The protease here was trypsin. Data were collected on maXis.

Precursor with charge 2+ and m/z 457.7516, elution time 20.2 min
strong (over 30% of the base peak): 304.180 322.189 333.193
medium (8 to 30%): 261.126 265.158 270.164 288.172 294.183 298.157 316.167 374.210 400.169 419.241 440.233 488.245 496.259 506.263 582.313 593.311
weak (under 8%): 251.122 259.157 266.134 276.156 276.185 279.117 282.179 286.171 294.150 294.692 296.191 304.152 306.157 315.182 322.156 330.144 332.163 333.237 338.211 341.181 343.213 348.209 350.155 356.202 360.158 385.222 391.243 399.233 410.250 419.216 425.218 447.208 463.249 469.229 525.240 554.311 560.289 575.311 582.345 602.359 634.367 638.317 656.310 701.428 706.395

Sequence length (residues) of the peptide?
Length: 7 residues.

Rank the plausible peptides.
* HAIPYWK: 0.95

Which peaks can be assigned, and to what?
261.126 is internal PY, 304.180 is b3-H2O, 315.182 is y2-H2O, 316.167 is y2-NH3, 322.156 is internal YW-CO, 322.189 is b3, 333.193 is y2, 350.155 is internal YW, 374.210 is internal IPY, 419.241 is b4, 447.208 is internal PYW, 496.259 is y3, 560.289 is internal IPYW, 593.311 is y4, 706.395 is y5

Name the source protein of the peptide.
DUF642 domain-containing protein (LOC123427110, A0A8I6WVS3), residues 117 to 123 (other genes whose proteins hold it: 1).

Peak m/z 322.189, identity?
At m/z 322.189 the ion is b3, which denotes the first 3 residues (HAI), charge 1+.